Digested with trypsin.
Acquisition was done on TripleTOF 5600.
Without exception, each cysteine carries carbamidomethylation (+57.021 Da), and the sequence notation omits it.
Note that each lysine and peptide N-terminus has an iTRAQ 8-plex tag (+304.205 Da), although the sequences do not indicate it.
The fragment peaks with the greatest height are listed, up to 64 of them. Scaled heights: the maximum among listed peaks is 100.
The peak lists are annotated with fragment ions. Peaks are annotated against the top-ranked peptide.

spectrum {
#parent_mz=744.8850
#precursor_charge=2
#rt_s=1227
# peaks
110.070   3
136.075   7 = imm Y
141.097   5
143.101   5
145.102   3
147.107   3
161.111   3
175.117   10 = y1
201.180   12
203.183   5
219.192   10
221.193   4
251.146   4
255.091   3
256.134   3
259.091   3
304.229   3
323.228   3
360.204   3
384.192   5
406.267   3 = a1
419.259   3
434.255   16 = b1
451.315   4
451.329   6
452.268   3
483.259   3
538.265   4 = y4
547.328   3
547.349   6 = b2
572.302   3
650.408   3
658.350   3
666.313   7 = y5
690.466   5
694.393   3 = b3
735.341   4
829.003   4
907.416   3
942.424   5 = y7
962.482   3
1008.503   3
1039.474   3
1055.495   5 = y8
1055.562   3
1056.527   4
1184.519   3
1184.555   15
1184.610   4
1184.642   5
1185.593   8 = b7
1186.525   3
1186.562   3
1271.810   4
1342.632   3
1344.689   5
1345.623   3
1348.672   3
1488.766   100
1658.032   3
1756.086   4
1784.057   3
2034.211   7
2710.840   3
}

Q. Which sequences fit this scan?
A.
#1 ELFEQAYER - 0.99